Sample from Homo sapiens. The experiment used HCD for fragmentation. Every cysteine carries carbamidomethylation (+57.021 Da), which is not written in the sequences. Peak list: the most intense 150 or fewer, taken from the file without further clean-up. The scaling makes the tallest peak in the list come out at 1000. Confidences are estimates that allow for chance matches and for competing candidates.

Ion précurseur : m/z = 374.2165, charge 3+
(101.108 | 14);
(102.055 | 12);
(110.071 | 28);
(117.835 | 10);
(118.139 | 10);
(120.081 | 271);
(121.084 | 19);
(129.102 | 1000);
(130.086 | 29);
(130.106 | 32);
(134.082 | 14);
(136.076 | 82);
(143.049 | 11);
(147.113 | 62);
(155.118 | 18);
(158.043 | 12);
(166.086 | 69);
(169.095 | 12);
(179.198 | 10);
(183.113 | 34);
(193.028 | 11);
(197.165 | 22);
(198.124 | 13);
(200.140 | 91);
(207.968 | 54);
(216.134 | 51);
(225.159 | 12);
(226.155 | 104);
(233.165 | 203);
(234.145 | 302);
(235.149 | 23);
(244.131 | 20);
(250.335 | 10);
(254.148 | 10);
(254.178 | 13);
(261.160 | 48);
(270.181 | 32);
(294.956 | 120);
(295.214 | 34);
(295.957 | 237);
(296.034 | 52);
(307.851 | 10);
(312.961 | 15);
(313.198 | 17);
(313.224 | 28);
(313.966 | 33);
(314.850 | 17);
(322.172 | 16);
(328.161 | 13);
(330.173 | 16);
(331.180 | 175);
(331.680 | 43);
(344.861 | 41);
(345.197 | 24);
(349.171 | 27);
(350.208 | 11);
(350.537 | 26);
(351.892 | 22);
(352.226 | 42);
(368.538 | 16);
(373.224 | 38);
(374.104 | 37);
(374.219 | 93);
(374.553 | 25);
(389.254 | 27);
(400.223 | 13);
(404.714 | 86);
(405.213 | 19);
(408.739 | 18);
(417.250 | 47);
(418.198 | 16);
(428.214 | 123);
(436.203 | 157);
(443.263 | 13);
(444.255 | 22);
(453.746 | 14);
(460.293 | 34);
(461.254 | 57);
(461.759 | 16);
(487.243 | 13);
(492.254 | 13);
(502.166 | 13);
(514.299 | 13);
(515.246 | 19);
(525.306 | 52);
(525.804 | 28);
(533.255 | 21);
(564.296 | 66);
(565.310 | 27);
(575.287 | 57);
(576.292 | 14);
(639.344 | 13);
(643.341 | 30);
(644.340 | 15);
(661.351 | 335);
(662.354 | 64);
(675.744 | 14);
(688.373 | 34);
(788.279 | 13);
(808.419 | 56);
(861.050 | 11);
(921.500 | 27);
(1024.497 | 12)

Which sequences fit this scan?
AKLFPKSDSK
ID confidence: confident

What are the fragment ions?
129.102 -> y1-H2O+, 661.351 -> y6+, 234.145 -> y2+, 120.081 -> F immonium, 233.165 -> internal-LF-CO, 331.180 -> y6++, 436.203 -> y4+, 428.214 -> internal-PKSD, 226.155 -> internal-PK, 374.219 -> parent+++, 200.140 -> b2+, 404.714 -> y7++, 166.086 -> y3-H2O++, 564.296 -> y5+, 662.354 -> y6+ isotope, 147.113 -> y1+, 461.254 -> y8++, 808.419 -> y7+, 525.306 -> y9++, 216.134 -> y2-H2O+, 261.160 -> internal-LF, 331.680 -> y6++ isotope, 373.224 -> internal-FPK, 460.293 -> b4+, 295.214 -> b3-H2O+, 183.113 -> b2-NH3+, 130.106 -> y1-H2O+ isotope, 643.341 -> y6-H2O+, 130.086 -> y1-NH3+, 313.224 -> b3+, 525.804 -> y9++ isotope, 349.171 -> y3+, 389.254 -> internal-KLF, 921.500 -> y8+, 350.537 -> y9+++, 374.553 -> parent+++ isotope, 235.149 -> y2+ isotope, 444.255 -> b8++, 515.246 -> internal-PKSDS, 121.084 -> F immonium isotope, 405.213 -> y7++ isotope, 461.759 -> y8++ isotope, 368.538 -> parent-NH3+++, 418.198 -> y4-H2O+, 322.172 -> y6-H2O++, 644.340 -> y6-H2O+ isotope, 101.108 -> K immonium, 443.263 -> b4-NH3+